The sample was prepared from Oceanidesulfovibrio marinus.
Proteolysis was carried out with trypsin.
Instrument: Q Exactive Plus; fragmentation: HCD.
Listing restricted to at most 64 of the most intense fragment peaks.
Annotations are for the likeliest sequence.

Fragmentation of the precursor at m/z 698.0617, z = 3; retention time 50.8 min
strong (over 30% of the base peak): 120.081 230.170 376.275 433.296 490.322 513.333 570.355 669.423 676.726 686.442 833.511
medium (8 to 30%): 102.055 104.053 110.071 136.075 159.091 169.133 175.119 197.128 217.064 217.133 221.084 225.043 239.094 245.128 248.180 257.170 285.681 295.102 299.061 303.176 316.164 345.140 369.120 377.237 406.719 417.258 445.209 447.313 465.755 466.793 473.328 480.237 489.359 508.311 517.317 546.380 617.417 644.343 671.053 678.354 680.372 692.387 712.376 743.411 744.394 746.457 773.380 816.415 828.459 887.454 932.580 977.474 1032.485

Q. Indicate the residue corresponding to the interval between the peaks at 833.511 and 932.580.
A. The interval measures 99.069 and matches valine (V), residue mass 99.068.

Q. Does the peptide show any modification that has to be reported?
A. Yes. Modification(s): a TMT 6/10/11-plex tag on the N-terminus, oxidation on M10 and a TMT 6/10/11-plex tag on K14.

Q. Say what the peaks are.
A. 376.28 = y1, 513.33 = y2, 257.17 = y2^2, 570.36 = y3, 285.68 = y3^2, 669.42 = y4, 465.76 = y6^2, 377.24 = b1, 490.32 = b2, 686.44 = b4, 833.51 = b5, 932.58 = b6, 744.39 = y11-H2O^2, 676.73 = p-CH4SO^3, 692.39 = p-NH3^3, 169.13 = int(PV-CO), 197.13 = int(PV), 345.14 = int(TEN), 102.06 = immonium E, 104.05 = immonium M, 110.07 = immonium H, 120.08 = immonium F, 230.17 = tag ion

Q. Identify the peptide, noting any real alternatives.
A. (+229.16)-FIPVFVTENM(+15.99)VGHK(+229.16)
ID confidence: secure
Lower-ranked matches: nothing close

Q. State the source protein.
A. Small ribosomal subunit protein uS19 (rpsS, A0A6P1ZCM3), residues 57 to 70.